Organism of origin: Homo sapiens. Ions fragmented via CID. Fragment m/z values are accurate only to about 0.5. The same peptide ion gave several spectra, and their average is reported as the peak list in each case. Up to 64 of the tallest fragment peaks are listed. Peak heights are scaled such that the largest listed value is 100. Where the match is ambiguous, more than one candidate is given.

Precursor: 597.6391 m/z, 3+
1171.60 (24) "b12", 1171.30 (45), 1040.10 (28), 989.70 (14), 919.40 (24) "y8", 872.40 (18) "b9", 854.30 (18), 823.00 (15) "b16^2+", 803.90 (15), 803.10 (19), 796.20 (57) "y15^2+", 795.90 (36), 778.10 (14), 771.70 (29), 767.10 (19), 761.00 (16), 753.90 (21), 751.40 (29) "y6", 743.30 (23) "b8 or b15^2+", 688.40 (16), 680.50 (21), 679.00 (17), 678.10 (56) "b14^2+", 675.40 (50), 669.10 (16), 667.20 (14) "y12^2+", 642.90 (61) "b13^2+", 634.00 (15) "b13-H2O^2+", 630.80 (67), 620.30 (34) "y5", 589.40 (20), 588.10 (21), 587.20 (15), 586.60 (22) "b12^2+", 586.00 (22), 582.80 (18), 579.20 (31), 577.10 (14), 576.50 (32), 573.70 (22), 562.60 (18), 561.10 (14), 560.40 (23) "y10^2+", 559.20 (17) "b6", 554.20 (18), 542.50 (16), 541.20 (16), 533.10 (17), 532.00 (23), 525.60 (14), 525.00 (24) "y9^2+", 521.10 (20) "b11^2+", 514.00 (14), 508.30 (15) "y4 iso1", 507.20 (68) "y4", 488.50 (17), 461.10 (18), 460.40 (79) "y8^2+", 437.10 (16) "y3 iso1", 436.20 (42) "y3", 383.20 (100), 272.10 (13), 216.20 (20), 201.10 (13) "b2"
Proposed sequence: SLGSLTIAEPAMIAEC[Carbamidomethyl]K
Posterior probability: 99%
Other possibilities: n/a
Matched intensity: 42%
Protein match: Platelet-derived growth factor subunit B (PDGFB, P01127)
Taxon: Homo sapiens